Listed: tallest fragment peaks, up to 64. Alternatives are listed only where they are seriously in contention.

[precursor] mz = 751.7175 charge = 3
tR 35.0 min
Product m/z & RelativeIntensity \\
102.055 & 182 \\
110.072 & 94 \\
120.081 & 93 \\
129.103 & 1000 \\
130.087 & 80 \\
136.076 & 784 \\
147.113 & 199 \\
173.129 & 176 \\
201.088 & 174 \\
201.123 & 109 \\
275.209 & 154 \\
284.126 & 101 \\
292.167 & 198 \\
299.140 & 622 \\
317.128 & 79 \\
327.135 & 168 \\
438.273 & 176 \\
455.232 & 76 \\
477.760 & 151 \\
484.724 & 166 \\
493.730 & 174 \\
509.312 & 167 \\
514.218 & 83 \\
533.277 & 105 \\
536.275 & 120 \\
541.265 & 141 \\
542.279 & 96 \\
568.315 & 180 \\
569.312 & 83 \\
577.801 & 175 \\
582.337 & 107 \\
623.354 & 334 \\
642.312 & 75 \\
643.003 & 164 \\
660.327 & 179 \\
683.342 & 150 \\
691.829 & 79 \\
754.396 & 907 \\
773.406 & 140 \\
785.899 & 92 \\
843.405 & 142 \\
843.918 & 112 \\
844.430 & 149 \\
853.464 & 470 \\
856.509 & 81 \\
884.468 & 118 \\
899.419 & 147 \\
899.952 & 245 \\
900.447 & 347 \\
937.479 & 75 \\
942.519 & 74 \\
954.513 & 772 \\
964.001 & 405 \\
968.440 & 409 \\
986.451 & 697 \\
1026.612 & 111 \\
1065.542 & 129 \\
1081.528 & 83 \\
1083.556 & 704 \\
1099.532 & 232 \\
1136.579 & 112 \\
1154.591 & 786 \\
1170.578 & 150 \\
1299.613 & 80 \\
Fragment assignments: 147.113: y1, 275.209: y2, 438.273: y3, 509.312: y4, 623.354: y5, 754.396: y6, 853.464: y7, 954.513: y8, 477.760: y8^2+, 1083.556: y9, 542.279: y9^2+, 1154.591: y10, 577.801: y10^2+, 785.899: y14^2+, 843.405: y15^2+, 899.952: y16^2+, 964.001: y17^2+, 643.003: y17^3+, 327.135: b2, 455.232: b3, 568.315: b4, 683.342: b5, 899.419: b7, 986.451: b8, 493.730: b8^2+, 1099.532: b9, 1170.578: b10, 1299.613: b11, 129.103: y1-H2O, 130.087: y1-NH3, 937.479: y8-NH3, 1065.542: y9-H2O, 533.277: y9-H2O^2+, 1136.579: y10-H2O, 968.440: b8-H2O, 484.724: b8-H2O^2+, 1081.528: b9-H2O, 541.265: b9-H2O^2+, 691.829: b12-H2O^2+, 299.140: a2, 173.129: int SI-CO, 201.088: int AE, 201.123: int SI, 292.167: int YK, 317.128: int MNA, 102.055: imm(E), 136.076: imm(Y), 900.447: y16^2+ M+1
Interpretation: YYKLDSESIAETVMNAYKK
Certainty: very strong, 99%
Could also be: none
PTMs: none | Theoretical neutral mass: 2252.1035 Da | Matched intensity: 89% | Bond coverage: 16 of 18 | Protein match: Transketoloase, C terminal half (MMP1113, Q6LY78) | Protein's organism: Methanococcus maripaludis | Neutral mass: 2252.131 Da | Order not fixed by the main ion series: S6-E7

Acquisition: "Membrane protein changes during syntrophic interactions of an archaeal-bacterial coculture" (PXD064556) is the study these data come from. Species listed for the study: Nitratidesulfovibrio vulgaris str. Hildenborough and Methanococcus maripaludis S2. Recorded for this sample: material: whole cells; medium: CCMA medium, anaerobic, 37 °C; time: stationary phase. Proteins were digested with trypsin. Run on Orbitrap Exploris 480, fragmented with HCD.